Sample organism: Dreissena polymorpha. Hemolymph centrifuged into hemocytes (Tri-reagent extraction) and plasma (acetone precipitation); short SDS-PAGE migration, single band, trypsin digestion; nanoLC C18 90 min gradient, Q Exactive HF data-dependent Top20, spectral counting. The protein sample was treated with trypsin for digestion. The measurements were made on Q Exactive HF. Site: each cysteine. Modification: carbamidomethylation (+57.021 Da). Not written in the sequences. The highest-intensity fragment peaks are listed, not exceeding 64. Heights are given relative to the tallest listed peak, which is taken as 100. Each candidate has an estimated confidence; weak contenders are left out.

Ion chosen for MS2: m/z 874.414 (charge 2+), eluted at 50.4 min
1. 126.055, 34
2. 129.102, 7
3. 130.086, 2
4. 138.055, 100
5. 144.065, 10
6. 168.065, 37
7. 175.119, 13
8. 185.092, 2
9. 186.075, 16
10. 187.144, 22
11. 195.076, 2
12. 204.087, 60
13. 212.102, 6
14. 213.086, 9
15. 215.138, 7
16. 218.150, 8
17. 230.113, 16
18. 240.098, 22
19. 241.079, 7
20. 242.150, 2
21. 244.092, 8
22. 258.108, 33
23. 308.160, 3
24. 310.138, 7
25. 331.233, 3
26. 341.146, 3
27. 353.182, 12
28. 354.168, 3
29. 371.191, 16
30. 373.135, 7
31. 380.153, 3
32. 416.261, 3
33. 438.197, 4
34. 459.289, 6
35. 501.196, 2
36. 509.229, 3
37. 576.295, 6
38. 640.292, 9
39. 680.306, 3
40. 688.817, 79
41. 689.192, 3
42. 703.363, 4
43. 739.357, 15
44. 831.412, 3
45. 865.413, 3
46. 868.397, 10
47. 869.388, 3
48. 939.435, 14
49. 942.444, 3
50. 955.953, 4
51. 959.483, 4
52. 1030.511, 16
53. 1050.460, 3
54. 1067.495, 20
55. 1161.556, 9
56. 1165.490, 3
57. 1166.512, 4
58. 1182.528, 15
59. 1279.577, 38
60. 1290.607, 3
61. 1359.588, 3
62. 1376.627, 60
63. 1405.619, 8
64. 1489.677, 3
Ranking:
#1 TLQDEMAQQDEQIAK, probable
Mods: none; Elemental formula: C71H118N20O29S; Theoretical neutral mass: 1746.8094 Da; Intensity explained: 13%; Bonds covered: 11 of 14; Source protein: Myosin tail domain-containing protein (DPMN_036197, A0A9D4MAI0); Protein positions: 181-195; Species: Dreissena polymorpha; Neutral mass: 1746.813 Da
Fragment assignments:
y2 +AK 218.150
y3 +I 331.233
y4 +Q 459.289
y6 +DE 703.363
y7 +Q 831.412
y8 +Q 959.483
y9 +A 1030.511
y10 +M 1161.556
y11 +E 1290.607
y12 +D 1405.619
b2 +TL 215.138
y1-18 129.102
y1-17 130.086
y8-17 942.444
a2 187.144
parent-18^2 865.413
Another precursor seems to contribute: QELPPDQAEYCIQR (2+), giving y1 175.119, b2 258.108, b3 371.191, y3 416.261, y4 576.295, y5 739.357, y6 868.397, y7 939.435, y8 1067.495, y10 1279.577, y11 1376.627